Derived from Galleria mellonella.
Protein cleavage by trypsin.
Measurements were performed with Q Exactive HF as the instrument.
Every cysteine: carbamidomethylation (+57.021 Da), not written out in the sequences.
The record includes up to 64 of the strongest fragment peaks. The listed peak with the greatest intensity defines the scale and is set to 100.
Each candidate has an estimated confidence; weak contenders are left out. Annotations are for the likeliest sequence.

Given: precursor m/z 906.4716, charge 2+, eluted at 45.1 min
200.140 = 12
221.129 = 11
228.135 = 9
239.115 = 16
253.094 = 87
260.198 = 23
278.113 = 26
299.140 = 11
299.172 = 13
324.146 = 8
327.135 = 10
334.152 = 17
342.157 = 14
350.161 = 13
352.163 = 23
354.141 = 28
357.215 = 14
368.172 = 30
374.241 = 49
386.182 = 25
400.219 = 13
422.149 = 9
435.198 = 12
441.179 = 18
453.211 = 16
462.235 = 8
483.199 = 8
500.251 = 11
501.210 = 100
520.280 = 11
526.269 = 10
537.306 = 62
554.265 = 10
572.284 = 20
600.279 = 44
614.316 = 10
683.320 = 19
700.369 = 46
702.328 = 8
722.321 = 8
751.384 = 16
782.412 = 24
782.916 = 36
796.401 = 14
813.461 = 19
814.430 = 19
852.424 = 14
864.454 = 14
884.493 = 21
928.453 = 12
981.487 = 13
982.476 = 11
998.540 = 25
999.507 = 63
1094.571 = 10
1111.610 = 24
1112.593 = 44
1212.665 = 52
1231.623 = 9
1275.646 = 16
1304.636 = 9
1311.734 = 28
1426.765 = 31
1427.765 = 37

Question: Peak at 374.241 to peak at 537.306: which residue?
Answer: A difference of 163.065 is observed; it matches tyrosine (Y), residue mass 163.063.

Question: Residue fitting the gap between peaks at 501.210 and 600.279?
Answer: For a gap of 99.069, the match is valine (V), with residue mass 99.068.

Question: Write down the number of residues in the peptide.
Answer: Length: 15 residues.

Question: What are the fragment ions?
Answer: LN-CO internal (200.140); a2 (221.129); LN internal (228.135); TH internal (239.115); HD internal (253.094); y2 (260.198); YN internal (278.113); YY-CO internal (299.140); LNA internal (299.172); YY internal (327.135); HDV internal (352.163); THD internal (354.141); y3-NH3 (357.215); b3-H2O (368.172); y3 (374.241); b3 (386.182); TLNA internal (400.219); YYN internal (441.179); THDV internal (453.211); NALY internal (462.235); b4-H2O (483.199); b9++ (500.251); b4 (501.210); y4-NH3 (520.280); y4 (537.306); LYYN internal (554.265); a5 (572.284); b5 (600.279); b6-H2O (683.320); y5 (700.369); y13++ (782.412); y13++ isotope (782.916); b7-H2O (796.401); y6 (813.461); y7 (884.493); b8 (928.453); b9-H2O (981.487); b9-NH3 (982.476); y8 (998.540); b10-H2O (1094.571); y9 (1111.610); y10 (1212.665); b11 (1275.646); y11 (1311.734); y12 (1426.765); y12 isotope (1427.765)

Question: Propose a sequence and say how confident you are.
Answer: FTHDVTLNALYYNIK 0.99

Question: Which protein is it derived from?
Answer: Acidic juvenile hormone-suppressible protein 1 (LOC113516266, A0ABM3N002), residues 225 to 239; the same sequence is also encoded elsewhere (other genes: 1).

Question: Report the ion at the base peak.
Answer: Peak m/z 501.210 -> b4: the first 4 residues (FTHD), charge 1+.

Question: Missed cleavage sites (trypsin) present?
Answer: Count: 0.